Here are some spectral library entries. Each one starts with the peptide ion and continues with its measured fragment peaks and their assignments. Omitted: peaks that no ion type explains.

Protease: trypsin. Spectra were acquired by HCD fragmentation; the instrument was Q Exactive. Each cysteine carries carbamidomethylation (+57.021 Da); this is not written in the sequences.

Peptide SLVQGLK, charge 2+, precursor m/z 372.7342
60.05 / 576 a1, 72.08 / 984 imm. V, 86.10 / 1654 imm. L/I, 129.10 / 380 y1-H2O, 130.09 / 277 y1-NH3
147.11 / 636 y1, 173.13 / 9999 a2, 201.12 / 2156 b2, 228.13 / 388 int(VQ), 272.68 / 255 y5 2+
285.16 / 723 int(VQG), 317.22 / 1212 y3, 398.24 / 272 int(LVQG), 427.26 / 490 y4-H2O, 428.25 / 587 b4
445.28 / 1000 y4, 544.34 / 5214 y5, 657.43 / 101 y6
ID confidence: 99%